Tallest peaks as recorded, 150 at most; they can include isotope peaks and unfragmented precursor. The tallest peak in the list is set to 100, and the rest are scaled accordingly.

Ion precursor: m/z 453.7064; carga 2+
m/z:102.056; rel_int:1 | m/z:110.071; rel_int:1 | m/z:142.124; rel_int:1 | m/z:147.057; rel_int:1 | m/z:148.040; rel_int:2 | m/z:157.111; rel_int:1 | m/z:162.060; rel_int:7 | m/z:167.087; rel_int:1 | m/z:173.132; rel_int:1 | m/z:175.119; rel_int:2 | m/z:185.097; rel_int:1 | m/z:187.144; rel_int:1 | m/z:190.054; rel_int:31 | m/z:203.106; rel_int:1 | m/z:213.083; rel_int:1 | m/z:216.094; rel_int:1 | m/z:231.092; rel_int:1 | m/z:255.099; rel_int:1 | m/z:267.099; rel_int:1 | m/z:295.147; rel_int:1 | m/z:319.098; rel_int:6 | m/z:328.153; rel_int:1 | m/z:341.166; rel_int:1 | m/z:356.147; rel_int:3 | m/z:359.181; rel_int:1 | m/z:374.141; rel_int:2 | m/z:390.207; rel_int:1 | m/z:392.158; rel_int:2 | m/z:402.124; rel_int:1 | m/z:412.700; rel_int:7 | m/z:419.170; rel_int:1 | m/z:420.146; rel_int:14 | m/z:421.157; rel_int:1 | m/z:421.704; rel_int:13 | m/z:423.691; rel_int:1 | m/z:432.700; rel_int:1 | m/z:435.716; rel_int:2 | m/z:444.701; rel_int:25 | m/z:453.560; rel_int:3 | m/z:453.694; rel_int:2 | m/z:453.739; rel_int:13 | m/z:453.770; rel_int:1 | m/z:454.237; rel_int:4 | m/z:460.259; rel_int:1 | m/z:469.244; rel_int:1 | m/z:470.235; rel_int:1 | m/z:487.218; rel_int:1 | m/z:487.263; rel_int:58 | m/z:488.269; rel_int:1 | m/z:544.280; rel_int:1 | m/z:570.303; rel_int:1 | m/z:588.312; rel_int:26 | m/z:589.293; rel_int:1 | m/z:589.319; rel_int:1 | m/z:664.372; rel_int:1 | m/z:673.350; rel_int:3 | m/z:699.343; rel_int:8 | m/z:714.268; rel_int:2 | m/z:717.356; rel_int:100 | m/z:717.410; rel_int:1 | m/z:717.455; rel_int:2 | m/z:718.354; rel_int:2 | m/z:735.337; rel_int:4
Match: (+42.01)-M(+15.99)ETPSQR 98%
PTMs: acetylation on the N-terminus and oxidation on M1
Chemical formula: C35H59N11O15S
Calculated mass: 905.3913 Da
Precursor mass error: +7.7 ppm
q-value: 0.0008
Source protein: Prelamin-A/C (LMNA, P02545)
Location: 1-7
Precursor neutral mass: 905.398 Da
Order not shown by the fragments: S5-Q6
Peak annotations: y6 = 717.356, y4 = 487.263, b1 = 190.054, y5 = 588.312, p-H2O++ = 444.701, b3 = 420.146, p-CH4SO++ = 421.704, y6-H2O = 699.343, a1 = 162.060, b2 = 319.098, b3-CH4SO = 356.147, y1 = 175.119, y6 13C = 718.354, y4 13C = 488.269, y4-NH3 = 470.235, ETP internal = 328.153, E immonium = 102.056, y6++ = 359.181, y3 = 390.207, y5-H2O = 570.303, b2-CH4SO = 255.099, y5 13C = 589.319, y1-H2O = 157.111

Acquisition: This sample is of Homo sapiens origin. The study isolated anticancer peptides from a pepsin hydrolysate of germinated red bean protein and identified RB-8 (LIIPATSTKFL) as active against colorectal and cervical cancer cells. Shotgun proteomics compared CaCO2 and SiHa cells treated with RB-8 at its IC50 for 24 h against untreated cells, in triplicate. Cells lysed in 0.5% SDS, acetone-precipitated, reduced (DTT), alkylated (iodoacetamide), trypsin-digested in solution; nanoLC on Acclaim PepMap C18, 30 min 5–55% acetonitrile gradient, Bruker impact II Q-TOF, CaptiveSpray ESI, CID MS/MS. The sample: strain: SiHa (cervical carcinoma); material: cells; treatment: RB-8 peptide (LIIPATSTKFL); dose: 490.625 µg/mL; time: 24 h; medium: DMEM with 10% fetal bovine serum; method: nanoLC-Q-TOF shotgun proteomics. Digestion was done with trypsin.